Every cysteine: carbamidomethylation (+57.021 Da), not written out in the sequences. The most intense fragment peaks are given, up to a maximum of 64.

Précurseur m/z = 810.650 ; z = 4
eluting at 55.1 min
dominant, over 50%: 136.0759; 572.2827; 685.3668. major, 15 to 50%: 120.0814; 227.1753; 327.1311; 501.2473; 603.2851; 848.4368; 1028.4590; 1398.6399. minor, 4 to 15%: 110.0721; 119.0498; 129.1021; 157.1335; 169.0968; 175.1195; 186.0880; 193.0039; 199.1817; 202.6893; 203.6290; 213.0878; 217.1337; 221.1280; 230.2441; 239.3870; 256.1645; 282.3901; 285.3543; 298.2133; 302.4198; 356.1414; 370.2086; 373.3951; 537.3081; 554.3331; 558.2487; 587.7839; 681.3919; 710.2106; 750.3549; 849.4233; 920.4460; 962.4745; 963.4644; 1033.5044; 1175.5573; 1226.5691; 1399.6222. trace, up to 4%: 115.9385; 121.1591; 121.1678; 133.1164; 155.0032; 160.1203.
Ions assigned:
y1	175.1195
y3	501.2473
y4	572.2827
y5	685.3668
y6	848.4368
y7	962.4745
y9++	587.7839
b2	227.1753
b3	298.2133
b6	554.3331
y25-NH3++	1398.6399
b6-NH3	537.3081
a2	199.1817
int. GQ	186.0880
int. DP	213.0878
int. LAA	256.1645
int. PDN	327.1311
int. AGQL	370.2086
imm H	110.0721
imm F	120.0814
imm Y	136.0759
Top hit: LLAAGQLADALSQFHAAVDGDPDNYIAYYR with an M+1 precursor
Probability correct: 90%
Other candidates: none in contention
PTMs: none | Monoisotopic mass: 3237.5731 Da | Explained intensity: 66% | Backbone bonds with an ion: 10 of 29 | Protein: DnaJ homolog subfamily C member 3 (DNAJC3, Q13217)

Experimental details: The sample was sourced from Homo sapiens. Peptides were produced with trypsin as the protease. Dissociation method: HCD.